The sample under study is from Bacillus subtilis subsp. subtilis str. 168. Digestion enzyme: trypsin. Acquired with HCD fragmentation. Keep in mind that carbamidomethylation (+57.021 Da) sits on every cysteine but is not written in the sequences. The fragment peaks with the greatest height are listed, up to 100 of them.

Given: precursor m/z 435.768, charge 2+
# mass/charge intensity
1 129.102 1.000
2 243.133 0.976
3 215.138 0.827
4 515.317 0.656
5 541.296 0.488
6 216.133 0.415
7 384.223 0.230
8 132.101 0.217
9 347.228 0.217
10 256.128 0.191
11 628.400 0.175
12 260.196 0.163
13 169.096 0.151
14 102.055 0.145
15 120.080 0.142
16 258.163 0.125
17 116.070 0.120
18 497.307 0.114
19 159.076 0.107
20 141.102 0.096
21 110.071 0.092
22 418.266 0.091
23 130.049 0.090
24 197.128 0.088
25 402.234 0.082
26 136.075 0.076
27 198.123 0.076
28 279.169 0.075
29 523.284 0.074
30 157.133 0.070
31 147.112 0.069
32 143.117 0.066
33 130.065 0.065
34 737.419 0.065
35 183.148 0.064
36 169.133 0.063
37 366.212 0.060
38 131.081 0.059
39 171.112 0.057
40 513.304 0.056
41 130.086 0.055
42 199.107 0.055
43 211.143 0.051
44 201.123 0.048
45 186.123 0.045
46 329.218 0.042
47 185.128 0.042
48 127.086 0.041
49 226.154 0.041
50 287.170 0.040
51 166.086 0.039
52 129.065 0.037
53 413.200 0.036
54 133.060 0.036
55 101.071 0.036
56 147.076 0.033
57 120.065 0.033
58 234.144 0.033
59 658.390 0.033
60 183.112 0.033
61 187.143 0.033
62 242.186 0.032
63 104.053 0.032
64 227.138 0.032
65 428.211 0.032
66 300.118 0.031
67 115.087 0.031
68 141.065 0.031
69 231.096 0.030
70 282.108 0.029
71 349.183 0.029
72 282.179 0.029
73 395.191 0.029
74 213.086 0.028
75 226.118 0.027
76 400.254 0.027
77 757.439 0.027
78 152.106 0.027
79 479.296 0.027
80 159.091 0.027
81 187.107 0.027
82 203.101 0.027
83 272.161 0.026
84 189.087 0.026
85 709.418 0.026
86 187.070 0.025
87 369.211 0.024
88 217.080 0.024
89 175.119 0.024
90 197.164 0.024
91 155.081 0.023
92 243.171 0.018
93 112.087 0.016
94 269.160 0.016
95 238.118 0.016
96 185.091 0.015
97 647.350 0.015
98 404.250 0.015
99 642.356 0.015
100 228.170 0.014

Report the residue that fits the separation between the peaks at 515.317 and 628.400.
Observed difference: 113.083. Matching residue: leucine or isoleucine (L/I). Residue mass: 113.084.

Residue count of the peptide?
The peptide is 8 residues long.

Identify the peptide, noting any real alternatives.
LEIPASKL
Confidence: confident, 99%

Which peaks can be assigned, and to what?
b2 (243.133) | a2 (215.138) | y5 (515.317) | internal PASK (384.223) | y1 (132.101) | y3 (347.228) | internal PAS (256.128) | y6 (628.400) | y2 (260.196) | immonium E (102.055) | y5^2 (258.163) | y5-H2O (497.307) | y4 (418.266) | y4-NH3^2 (201.123) | y3-H2O (329.218) | internal ASK (287.170) | y2-H2O (242.186) | internal IPA (282.179) | y4-H2O (400.254) | y7 (757.439) | internal IPAS (369.211) | y2-NH3 (243.171) | internal ASK-H2O (269.160) | internal PAS-H2O (238.118)